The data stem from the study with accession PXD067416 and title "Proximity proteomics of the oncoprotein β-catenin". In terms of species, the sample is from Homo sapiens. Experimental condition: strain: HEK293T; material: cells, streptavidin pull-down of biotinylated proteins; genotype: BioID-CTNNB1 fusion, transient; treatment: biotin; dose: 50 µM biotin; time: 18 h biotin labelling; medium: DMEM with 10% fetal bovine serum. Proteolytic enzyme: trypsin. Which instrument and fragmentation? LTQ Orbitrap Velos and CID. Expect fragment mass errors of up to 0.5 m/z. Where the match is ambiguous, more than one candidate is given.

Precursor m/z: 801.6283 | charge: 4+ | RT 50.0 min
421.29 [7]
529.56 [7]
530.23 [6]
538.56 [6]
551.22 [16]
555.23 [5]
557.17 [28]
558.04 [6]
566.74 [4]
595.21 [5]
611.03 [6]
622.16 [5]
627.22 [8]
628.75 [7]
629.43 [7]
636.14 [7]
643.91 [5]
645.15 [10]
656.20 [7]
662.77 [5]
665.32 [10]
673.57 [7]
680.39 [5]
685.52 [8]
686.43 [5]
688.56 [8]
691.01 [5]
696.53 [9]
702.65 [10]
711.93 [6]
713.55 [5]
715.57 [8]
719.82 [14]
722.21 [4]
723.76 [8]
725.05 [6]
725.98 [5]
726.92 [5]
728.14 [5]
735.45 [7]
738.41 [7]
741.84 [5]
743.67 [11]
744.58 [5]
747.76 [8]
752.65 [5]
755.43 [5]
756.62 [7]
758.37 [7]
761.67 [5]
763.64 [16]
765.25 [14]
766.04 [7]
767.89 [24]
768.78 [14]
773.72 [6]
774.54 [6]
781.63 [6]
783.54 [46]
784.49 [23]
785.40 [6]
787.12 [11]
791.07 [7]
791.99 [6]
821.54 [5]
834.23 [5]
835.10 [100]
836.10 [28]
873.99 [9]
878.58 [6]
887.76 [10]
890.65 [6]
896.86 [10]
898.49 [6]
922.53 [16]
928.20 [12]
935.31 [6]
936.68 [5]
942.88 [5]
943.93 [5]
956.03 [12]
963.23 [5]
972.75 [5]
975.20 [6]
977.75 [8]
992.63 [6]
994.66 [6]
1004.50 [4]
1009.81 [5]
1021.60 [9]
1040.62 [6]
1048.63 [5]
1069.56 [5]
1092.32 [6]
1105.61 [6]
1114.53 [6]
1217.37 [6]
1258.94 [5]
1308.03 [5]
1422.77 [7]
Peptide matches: {"AAMFPETLDEGMQIPSTQFDAAHPTN(deam)VQR": "about even", "AAMFPETLDEGMQIPSTQFDAAHPTNVQ(deam)R": "less likely", "AAMFPETLDEGMQIPSTQ(deam)FDAAHPTNVQR": "less likely", "AAMFPETLDEGMQ(deam)IPSTQFDAAHPTNVQR": "less likely"}
These differ only in where the modification sits.
Protein match: Catenin beta-1 (CTNNB1, P35222)
Location: 96-124
Explained peaks (best match): 421.29 b(4), 743.67 y(20)+++ or y(13)++, 767.89 b(14)++, 787.12 y(14)++, 835.10 y(15)++, 956.03 y(17)++, 994.66 y(9), 1021.60 y(18)++, 1114.53 y(20)++